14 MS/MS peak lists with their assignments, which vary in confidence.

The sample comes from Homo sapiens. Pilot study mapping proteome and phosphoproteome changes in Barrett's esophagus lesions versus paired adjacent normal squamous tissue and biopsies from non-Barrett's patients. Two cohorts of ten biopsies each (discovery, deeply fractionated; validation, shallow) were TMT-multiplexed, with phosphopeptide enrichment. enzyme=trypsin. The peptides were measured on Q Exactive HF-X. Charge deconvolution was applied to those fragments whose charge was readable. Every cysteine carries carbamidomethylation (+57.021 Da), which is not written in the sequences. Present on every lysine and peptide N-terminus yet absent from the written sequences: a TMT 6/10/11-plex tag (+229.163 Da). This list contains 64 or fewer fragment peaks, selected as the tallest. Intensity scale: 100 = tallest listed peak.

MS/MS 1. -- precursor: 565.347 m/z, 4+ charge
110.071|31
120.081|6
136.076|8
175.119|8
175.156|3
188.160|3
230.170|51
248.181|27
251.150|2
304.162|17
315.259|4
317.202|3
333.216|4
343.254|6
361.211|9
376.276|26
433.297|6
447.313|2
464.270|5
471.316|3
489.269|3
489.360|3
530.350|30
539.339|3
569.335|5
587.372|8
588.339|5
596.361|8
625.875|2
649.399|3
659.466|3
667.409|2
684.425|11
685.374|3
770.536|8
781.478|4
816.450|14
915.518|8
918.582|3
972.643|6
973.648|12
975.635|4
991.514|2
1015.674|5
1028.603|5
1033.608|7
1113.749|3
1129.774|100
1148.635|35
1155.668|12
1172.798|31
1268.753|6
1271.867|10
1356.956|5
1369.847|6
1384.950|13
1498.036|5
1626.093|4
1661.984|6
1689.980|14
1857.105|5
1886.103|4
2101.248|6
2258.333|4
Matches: {"KLKDVLLQVDDER": "strong"}
Explained intensity: 22% | Bond coverage: 7 of 12 | Observed mass: 2257.359 Da | Stretches of unproven order: K1-D4, V9-D11
Labelled peaks:
ion	m/z
y1+	175.119
y2+	304.162
b4+	1172.798
b5+	1271.867
b6+	1384.950
b7+	1498.036
b8+	1626.093
a6+	1356.956
whole tag	230.170

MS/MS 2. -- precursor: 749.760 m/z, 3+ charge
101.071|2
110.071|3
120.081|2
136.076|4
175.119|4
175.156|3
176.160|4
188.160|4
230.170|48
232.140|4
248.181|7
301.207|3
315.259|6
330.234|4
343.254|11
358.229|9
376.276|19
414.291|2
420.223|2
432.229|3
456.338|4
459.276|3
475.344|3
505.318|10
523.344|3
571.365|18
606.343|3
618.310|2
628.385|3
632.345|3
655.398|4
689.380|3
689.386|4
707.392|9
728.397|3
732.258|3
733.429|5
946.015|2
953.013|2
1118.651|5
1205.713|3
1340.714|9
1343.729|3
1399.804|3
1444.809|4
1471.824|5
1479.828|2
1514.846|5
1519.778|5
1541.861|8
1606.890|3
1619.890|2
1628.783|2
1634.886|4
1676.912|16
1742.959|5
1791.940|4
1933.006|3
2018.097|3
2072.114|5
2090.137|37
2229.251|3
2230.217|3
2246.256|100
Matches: {"LLDGPSTEKDLDEK": "very strong"}
Explained intensity: 34% | Bond coverage: 8 of 13 | Observed mass: 2246.258 Da | Stretches of unproven order: P5-E8, K9-D10, L11-D12
Labelled peaks:
ion	m/z
y1+	376.276
y2+	505.318
y4+	733.429
y6+	1205.713
y10+	1619.890
y11+	1676.912
y12+	1791.940
y13++	953.013
b1+	343.254
b2+	456.338
b3+	571.365
b4+	628.385
b10+	1514.846
b12+	1742.959
a1+	315.259
whole tag	230.170

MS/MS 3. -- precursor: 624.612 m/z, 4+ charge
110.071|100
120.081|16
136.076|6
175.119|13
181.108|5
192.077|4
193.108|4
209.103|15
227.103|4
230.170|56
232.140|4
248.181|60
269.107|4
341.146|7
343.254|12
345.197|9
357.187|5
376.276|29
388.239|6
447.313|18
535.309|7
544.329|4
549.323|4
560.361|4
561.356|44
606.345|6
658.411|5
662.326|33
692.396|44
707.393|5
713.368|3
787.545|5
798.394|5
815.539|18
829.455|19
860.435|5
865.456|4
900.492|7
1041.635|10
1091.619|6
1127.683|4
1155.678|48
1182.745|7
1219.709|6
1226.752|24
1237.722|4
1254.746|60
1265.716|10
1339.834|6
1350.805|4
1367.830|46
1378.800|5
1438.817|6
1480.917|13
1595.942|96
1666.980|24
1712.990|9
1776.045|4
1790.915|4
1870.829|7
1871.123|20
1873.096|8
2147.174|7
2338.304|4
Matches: {"DLKPENVLLDAHMNAK": "very strong"}
Explained intensity: 70% | Bond coverage: 13 of 15 | Observed mass: 2494.419 Da | Stretches of unproven order: L2-K3, P4-E5
Labelled peaks:
ion	m/z
y1+	376.276
y2+	447.313
y3+	561.356
y4+	692.396
y5+	829.455
y6+	900.492
b1+	345.197
b3+	815.539
b5+	1041.635
b6+	1155.678
b7+	1254.746
b8+	1367.830
b9+	1480.917
b10+	1595.942
b11+	1666.980
b15+++	707.393
y3-NH3+	544.329
b7-NH3+	1237.722
b8-NH3+	1350.805
a3+	787.545
a6+	1127.683
a7+	1226.752
a8+	1339.834
int AH-CO	181.108
int AH	209.103
int PE	227.103
int HM	269.107
int PEN	341.146
imm(H)	110.071
whole tag	230.170

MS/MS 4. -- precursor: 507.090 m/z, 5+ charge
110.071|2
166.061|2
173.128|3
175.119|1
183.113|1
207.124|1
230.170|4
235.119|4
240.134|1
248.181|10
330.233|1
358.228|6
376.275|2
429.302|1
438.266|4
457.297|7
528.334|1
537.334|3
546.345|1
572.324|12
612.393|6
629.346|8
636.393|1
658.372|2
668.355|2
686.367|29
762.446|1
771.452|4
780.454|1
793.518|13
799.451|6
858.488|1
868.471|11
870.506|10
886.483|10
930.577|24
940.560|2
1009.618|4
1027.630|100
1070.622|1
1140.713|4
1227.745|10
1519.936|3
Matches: {"AHVIVMAATNRPNSIDPALRR": "weak"}
Observed mass: 2530.414 Da
Labelled peaks:
ion	m/z
y1+	175.119
y5+	612.393
b2+	438.266
b3+	537.334
imm(H)	110.071
whole tag	230.170

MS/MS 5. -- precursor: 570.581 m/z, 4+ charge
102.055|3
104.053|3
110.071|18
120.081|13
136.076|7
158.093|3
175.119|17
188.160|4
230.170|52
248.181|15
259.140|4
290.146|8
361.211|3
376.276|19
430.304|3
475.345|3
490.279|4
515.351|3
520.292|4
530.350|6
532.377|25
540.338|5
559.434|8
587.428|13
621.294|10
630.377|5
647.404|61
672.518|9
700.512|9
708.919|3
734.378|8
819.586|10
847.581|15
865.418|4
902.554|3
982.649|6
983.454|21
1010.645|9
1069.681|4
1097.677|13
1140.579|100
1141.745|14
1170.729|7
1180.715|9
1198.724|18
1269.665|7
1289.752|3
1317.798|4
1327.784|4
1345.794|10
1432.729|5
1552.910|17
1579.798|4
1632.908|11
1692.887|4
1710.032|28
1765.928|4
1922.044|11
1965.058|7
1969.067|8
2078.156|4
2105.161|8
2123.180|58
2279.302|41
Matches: {"KLFYSTFATDDRK": "very strong"}
Explained intensity: 50% | Bond coverage: 11 of 12 | Observed mass: 2278.295 Da | Stretches of unproven order: T9-D10
Labelled peaks:
ion	m/z
y1+	376.276
y2+	532.377
y3+	647.404
y9+	1269.665
y10+	1432.729
y11+	1579.798
y12+	1692.887
b1+	587.428
b2+	700.512
b3+	847.581
b4+	1010.645
b5+	1097.677
b6+	1198.724
b7+	1345.794
b8++	708.919
b10+	1632.908
y2-NH3+	515.351
y3-NH3+	630.377
b5-H2O++	540.338
b6-H2O+	1180.715
b7-H2O+	1327.784
a1+	559.434
a2+	672.518
a3+	819.586
a4+	982.649
a5+	1069.681
a6+	1170.729
a7+	1317.798
precursor+	2279.302
imm(F)	120.081
imm(Y)	136.076
whole tag	230.170

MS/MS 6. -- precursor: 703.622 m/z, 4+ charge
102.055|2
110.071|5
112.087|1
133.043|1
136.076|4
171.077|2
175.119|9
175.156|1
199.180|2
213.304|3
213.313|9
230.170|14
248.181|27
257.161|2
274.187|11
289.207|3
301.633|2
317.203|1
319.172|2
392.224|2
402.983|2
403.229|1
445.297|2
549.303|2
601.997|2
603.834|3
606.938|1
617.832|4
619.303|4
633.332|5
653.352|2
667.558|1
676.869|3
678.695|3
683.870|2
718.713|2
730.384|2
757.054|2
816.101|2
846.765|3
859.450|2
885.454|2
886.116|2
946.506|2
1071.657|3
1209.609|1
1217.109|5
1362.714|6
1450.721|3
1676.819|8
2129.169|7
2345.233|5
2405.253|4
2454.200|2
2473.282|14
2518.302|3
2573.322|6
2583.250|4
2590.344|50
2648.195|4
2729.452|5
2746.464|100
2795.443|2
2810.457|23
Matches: {"SM(+15.99)VNTKPEKTEEDSEEVR": "strong"}
Explained intensity: 20% | Bond coverage: 8 of 17 | Observed mass: 2810.459 Da | Stretches of unproven order: M2-T5, P7-E8, K9-D13, S14-E15
Labelled peaks:
ion	m/z
y1+	175.119
y2+	274.187
y3+	403.229
y5+	619.303
y10+	1450.721
y12+	1676.819
y13+++	678.695
b1+	317.203
b16+++	846.765
y2-NH3+	257.161
b6-CH4SO+	1071.657
b13-CH4SO+	2129.169
b15-CH4SO+	2345.233
a1+	289.207
imm(E)	102.055
imm(R-NH3)	112.087
whole tag	230.170

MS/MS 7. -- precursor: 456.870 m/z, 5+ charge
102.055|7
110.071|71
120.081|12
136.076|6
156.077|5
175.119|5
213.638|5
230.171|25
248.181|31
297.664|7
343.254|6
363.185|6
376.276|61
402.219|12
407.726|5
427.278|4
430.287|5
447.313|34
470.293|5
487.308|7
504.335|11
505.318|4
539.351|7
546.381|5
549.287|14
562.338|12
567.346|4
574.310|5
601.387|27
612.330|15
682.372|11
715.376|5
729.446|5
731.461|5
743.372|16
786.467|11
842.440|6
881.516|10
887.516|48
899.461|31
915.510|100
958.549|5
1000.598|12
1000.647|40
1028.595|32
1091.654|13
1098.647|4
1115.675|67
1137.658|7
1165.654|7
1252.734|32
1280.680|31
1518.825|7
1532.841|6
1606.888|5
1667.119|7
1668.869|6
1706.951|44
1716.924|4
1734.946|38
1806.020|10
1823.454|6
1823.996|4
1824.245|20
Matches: {"RTLEGELHDLRGQVAK": "very strong"}
Explained intensity: 66% | Bond coverage: 11 of 15 | Observed mass: 2279.314 Da | Stretches of unproven order: R1-E4, L10-R11
Labelled peaks:
ion	m/z
y1+	376.276
y2+	447.313
y3+	546.381
y5+	731.461
y7+	1000.647
y8+	1115.675
y9+	1252.734
b4+	729.446
b5+	786.467
b6+	915.510
b7+	1028.595
b8+	1165.654
b9+	1280.680
b12+	1606.888
b13+	1734.946
y2-NH3+	430.287
y8-NH3+	1098.647
b2-NH3+	470.293
b11-NH3+	1532.841
b13-H2O+	1716.924
a6+	887.516
a7+	1000.598
a8+	1137.658
a13+	1706.951
imm(E)	102.055
imm(H)	110.071
whole tag	230.171

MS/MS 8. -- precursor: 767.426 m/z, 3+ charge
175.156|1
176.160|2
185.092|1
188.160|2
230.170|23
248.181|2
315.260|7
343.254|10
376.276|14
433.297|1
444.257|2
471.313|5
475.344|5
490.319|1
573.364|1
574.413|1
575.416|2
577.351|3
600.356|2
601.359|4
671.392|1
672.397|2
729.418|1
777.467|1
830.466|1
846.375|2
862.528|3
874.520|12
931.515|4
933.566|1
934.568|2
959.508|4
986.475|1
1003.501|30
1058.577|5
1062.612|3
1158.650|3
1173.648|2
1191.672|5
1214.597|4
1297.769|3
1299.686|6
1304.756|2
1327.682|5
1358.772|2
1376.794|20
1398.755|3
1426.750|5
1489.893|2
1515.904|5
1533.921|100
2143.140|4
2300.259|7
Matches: {"GASGTREDPNLVPSISNK": "strong"}
Explained intensity: 35% | Bond coverage: 8 of 17 | Observed mass: 2299.256 Da | Stretches of unproven order: G1-D8, P9-N10, S14-I15
Labelled peaks:
ion	m/z
y1+	376.276
y2+	490.319
y3+	577.351
y5+	777.467
y6+	874.520
y10+	1297.769
b8+	1003.501
b10+	1214.597
b11+	1327.682
b12+	1426.750
b8-NH3+	986.475
a11+	1299.686
a12+	1398.755
precursor+	2300.259
whole tag	230.170

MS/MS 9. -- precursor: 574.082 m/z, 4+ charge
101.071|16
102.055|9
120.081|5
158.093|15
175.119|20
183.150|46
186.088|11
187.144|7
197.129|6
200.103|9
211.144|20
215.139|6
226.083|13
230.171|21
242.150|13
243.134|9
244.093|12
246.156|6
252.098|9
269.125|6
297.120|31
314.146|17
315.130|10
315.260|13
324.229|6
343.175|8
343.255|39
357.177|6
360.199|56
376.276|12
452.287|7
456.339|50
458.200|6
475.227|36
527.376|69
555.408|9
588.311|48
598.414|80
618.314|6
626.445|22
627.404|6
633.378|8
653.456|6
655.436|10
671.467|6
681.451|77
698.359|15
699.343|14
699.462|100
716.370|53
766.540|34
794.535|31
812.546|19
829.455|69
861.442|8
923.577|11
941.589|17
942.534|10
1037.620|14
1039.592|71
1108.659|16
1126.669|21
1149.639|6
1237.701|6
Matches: {"IIAATIENAQPILQIDNAR": "very strong"}
Explained intensity: 90% | Bond coverage: 17 of 18 | Observed mass: 2292.299 Da | Stretches of unproven order: N8-A9
Labelled peaks:
ion	m/z
y1+	175.119
y2+	246.156
y3+	360.199
y4+	475.227
y5+	588.311
y6+	716.370
y7+	829.455
y8+	942.534
y9+	1039.592
b1+	343.255
b2+	456.339
b3+	527.376
b4+	598.414
b5+	699.462
b6+	812.546
b7+	941.589
b9+	1126.669
y1-NH3+	158.093
y3-NH3+	343.175
y4-NH3+	458.200
y6-H2O+	698.359
y6-NH3+	699.343
y10-H2O+	1149.639
b5-H2O+	681.451
b6-H2O+	794.535
b7-H2O+	923.577
b8-H2O+	1037.620
b9-H2O+	1108.659
b10-NH3+	1237.701
a1+	315.260
a5+	671.467
int PI-CO	183.150
int NA	186.088
int TI-CO	187.144
int TI-H2O	197.129
int AQ	200.103
int PI	211.144
int TI	215.139
int EN-H2O	226.083
int LQ	242.150
int IE	243.134
int EN	244.093
int ENA-H2O	297.120
int NAQ	314.146
int ENA	315.130
int PIL	324.229
int IEN	357.177
int QPIL	452.287
imm(Q)	101.071
imm(E)	102.055
whole tag	230.171

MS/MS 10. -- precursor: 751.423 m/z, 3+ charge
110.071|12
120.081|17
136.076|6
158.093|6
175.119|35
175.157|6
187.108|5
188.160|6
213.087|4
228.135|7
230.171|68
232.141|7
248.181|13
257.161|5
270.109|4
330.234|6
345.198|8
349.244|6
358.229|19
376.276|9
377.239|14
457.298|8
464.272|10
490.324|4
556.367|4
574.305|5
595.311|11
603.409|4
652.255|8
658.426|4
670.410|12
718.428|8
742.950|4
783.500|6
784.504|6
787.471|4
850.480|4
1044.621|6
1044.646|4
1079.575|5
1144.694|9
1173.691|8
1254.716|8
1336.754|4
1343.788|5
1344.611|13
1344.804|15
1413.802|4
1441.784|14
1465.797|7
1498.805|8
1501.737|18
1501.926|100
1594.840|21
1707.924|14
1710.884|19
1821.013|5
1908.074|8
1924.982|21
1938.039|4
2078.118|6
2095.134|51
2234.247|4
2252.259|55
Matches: {"DTQLKEYEELLASVR": "very strong"}
Explained intensity: 34% | Bond coverage: 10 of 14 | Observed mass: 2251.247 Da | Stretches of unproven order: T2-Q3, L4-K5, A12-V14
Labelled peaks:
ion	m/z
y1+	175.119
y6+	658.426
y7+	787.471
y9+	1079.575
y14+	1908.074
b1+	345.198
b3+	574.305
b5+	1044.646
b6+	1173.691
b7+	1336.754
b8+	1465.797
b9+	1594.840
b10+	1707.924
b11+	1821.013
y1-NH3+	158.093
y2-NH3+	257.161
precursor+	2252.259
imm(Y)	136.076
whole tag	230.171

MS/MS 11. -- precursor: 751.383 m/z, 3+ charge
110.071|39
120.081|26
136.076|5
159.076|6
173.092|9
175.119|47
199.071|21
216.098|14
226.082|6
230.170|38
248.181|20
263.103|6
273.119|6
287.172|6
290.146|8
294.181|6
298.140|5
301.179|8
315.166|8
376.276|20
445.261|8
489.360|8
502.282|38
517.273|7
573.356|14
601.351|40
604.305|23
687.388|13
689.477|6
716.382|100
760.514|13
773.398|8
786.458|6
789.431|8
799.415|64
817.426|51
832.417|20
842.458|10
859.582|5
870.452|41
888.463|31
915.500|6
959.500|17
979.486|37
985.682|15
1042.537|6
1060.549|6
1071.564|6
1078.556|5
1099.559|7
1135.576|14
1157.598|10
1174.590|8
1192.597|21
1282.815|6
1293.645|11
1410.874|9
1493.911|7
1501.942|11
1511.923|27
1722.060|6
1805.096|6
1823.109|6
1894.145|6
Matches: {"GTGGVDTAATGGVFDISNLDR": "very strong"}
Explained intensity: 70% | Bond coverage: 16 of 20 | Observed mass: 2251.127 Da | Stretches of unproven order: G1-G3, D15-I16, N18-L19
Labelled peaks:
ion	m/z
y1+	175.119
y2+	290.146
y4+	517.273
y5+	604.305
y7+	832.417
y8+	979.486
y9+	1078.556
y10+	1135.576
y11+	1192.597
y12+	1293.645
b3+	445.261
b4+	502.282
b5+	601.351
b6+	716.382
b7+	817.426
b8+	888.463
b9+	959.500
b10+	1060.549
b12+	1174.590
y2-NH3+	273.119
b7-H2O+	799.415
b8-H2O+	870.452
b10-H2O+	1042.537
b11-H2O+	1099.559
a5+	573.356
a7+	789.431
int TG	159.076
int TA	173.092
int TGG	216.098
int FD	263.103
int ISN	315.166
imm(F)	120.081
whole tag	230.170

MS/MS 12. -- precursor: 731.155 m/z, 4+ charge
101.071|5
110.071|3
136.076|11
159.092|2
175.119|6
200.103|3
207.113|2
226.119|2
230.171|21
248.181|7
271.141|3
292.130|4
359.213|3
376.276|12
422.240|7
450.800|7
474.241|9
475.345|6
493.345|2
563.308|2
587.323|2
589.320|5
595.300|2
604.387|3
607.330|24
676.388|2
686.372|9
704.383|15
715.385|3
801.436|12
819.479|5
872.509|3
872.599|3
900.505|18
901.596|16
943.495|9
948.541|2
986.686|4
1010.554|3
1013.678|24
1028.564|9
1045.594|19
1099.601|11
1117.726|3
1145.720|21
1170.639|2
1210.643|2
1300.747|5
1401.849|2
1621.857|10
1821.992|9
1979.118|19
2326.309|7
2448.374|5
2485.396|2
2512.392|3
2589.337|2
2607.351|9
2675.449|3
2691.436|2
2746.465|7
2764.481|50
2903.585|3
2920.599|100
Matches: {"EDLQLDKPASGVKEEWYAR": "strong"}
Explained intensity: 19% | Bond coverage: 9 of 18 | Observed mass: 2920.591 Da | Stretches of unproven order: L5-D6, P8-V12, K13-E15, W16-A18
Labelled peaks:
ion	m/z
y1+	175.119
y4+	595.300
y7+	1210.643
y12+	1621.857
y13+	1979.118
y17+	2448.374
b1+	359.213
b2+	474.241
b3+	587.323
b4+	715.385
b6+	943.495
b7+	1300.747
imm(Q)	101.071
imm(Y)	136.076
imm(W)	159.092
whole tag	230.171

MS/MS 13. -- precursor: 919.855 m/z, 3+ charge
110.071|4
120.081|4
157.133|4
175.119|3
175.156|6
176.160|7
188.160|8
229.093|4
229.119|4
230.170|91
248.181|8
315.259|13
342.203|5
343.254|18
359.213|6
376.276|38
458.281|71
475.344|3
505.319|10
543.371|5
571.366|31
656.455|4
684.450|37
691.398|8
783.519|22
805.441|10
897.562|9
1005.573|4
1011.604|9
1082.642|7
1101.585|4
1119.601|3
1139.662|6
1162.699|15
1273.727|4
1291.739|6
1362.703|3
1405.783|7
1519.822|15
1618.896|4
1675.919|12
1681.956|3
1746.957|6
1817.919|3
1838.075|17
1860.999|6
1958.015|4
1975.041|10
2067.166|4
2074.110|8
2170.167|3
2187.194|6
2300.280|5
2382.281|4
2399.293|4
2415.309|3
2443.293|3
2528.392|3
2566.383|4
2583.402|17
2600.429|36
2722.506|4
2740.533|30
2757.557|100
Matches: {"LDILVNNAGVNNEKNWEK": "very strong"}
Explained intensity: 77% | Bond coverage: 17 of 17 | Observed mass: 2756.543 Da | Stretches of unproven order: none
Labelled peaks:
ion	m/z
y1+	376.276
y2+	505.319
y3+	691.398
y4+	805.441
y5+	1162.699
y6+	1291.739
y7+	1405.783
y8+	1519.822
y9+	1618.896
y10+	1675.919
y11+	1746.957
y12+	1860.999
y13+	1975.041
y14+	2074.110
y15+	2187.194
y16+	2300.280
y17+	2415.309
b1+	343.254
b2+	458.281
b3+	571.366
b4+	684.450
b5+	783.519
b6+	897.562
b7+	1011.604
b8+	1082.642
b9+	1139.662
b15+	2067.166
b17+	2382.281
y6-H2O+	1273.727
y13-NH3+	1958.015
y15-NH3+	2170.167
a1+	315.259
a3+	543.371
a4+	656.455
precursor+	2757.557
int NN	229.093
int DI	229.119
int DIL	342.203
whole tag	230.170

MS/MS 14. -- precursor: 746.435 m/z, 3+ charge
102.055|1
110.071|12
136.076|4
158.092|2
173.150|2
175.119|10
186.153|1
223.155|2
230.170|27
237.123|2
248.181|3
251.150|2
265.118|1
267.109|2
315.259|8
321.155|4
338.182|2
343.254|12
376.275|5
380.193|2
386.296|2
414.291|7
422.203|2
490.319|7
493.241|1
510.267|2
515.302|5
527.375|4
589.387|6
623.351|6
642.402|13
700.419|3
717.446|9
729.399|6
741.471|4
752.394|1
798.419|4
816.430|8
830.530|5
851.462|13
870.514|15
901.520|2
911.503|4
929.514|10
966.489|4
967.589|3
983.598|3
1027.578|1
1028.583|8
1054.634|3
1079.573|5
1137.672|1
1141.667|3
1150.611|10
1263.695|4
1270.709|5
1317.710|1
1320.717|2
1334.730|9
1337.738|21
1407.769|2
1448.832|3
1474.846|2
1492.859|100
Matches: {"GLDVDSLVIEHIQVNK": "very strong"}
Explained intensity: 31% | Bond coverage: 12 of 15 | Observed mass: 2236.283 Da | Stretches of unproven order: G1-D3, V4-D5
Labelled peaks:
ion	m/z
y1+	376.275
y2+	490.319
y3+	589.387
y4+	717.446
y5+	830.530
y6+	967.589
b3+	515.302
b5+	729.399
b6+	816.430
b7+	929.514
b8+	1028.583
b9+	1141.667
b10+	1270.709
b11+	1407.769
y4-NH3+	700.419
b6-H2O+	798.419
b7-H2O+	911.503
a7+	901.520
int IEH	380.193
imm(E)	102.055
imm(H)	110.071
whole tag	230.170